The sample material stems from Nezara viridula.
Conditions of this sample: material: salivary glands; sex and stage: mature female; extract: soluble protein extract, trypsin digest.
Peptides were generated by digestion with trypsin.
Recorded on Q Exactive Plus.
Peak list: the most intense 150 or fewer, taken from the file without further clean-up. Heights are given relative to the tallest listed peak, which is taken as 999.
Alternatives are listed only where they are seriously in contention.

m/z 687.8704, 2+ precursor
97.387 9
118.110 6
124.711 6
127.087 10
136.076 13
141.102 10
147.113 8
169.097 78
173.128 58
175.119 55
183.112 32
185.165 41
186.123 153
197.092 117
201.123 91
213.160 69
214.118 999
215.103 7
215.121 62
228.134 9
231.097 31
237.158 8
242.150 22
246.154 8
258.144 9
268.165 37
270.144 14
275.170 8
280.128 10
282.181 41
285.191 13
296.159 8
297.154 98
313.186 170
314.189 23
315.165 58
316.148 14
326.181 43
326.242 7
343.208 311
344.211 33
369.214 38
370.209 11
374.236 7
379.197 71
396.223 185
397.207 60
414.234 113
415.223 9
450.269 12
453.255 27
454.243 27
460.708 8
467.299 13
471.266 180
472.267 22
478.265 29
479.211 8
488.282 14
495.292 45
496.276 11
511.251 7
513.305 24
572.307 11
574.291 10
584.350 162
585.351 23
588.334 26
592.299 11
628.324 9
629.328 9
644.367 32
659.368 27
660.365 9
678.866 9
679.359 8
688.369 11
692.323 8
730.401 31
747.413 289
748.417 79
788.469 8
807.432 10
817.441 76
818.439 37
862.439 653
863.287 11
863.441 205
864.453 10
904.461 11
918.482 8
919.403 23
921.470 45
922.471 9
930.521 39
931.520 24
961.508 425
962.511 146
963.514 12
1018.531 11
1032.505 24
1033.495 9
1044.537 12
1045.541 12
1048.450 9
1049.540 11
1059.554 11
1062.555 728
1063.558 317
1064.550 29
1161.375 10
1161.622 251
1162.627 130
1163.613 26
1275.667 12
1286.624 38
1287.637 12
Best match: VNVTVDYIQPAR
Probability: 0.99
Modifications: none
Elemental formula: C61H99N17O19
Theoretical neutral mass: 1373.7303 Da
Matched intensity: 85%
Protein: Staphylococcal nuclease domain-containing protein 1 (NEZAVI_LOCUS5186, A0A9P0EE14)
Protein positions: 421-432
Taxon: Nezara viridula
Observed mass: 1373.726 Da
Residues whose order the peaks leave open: none
Labelled peaks: Y immonium at 136.076 | int. PA-CO at 141.102 | int. PA at 169.097 | int. VT-CO at 173.128 | y1 at 175.119 | int. VT-H2O at 183.112 | a2 at 186.123 | b2-NH3 at 197.092 | int. VT at 201.123 | b2 at 214.118 | int. VD at 215.103 | b2 iso1 at 215.121 | int. IQ at 242.150 | y2 at 246.154 | a3 at 285.191 | b3-NH3 at 296.159 | int. QPA at 297.154 | b3 at 313.186 | b3 iso1 at 314.189 | int. NVT at 315.165 | int. TVD at 316.148 | y3-NH3 at 326.181 | y3 at 343.208 | y3 iso1 at 344.211 | b4-H2O at 396.223 | b4-NH3 at 397.207 | b4 at 414.234 | y4-H2O at 453.255 | y4-NH3 at 454.243 | y4 at 471.266 | y4 iso1 at 472.267 | int. TVDY at 479.211 | b5-H2O at 495.292 | b5-NH3 at 496.276 | b5 at 513.305 | y10-H2O(2+) at 572.307 | y5 at 584.350 | y5 iso1 at 585.351 | b6 at 628.324 | y11-H2O(2+) at 629.328 | prec-H2O(2+) at 678.866 | prec-NH3(2+) at 679.359 | y6 at 747.413 | y6 iso1 at 748.417 | y7 at 862.439 | y7 iso1 at 863.441 | y8 at 961.508 | y8 iso1 at 962.511 | y8 iso2 at 963.514 | y9-H2O at 1044.537 | y9-H2O iso1 at 1045.541 | y9 at 1062.555 | y9 iso1 at 1063.558 | y10 at 1161.622 | y10 iso1 at 1162.627 | y11 at 1275.667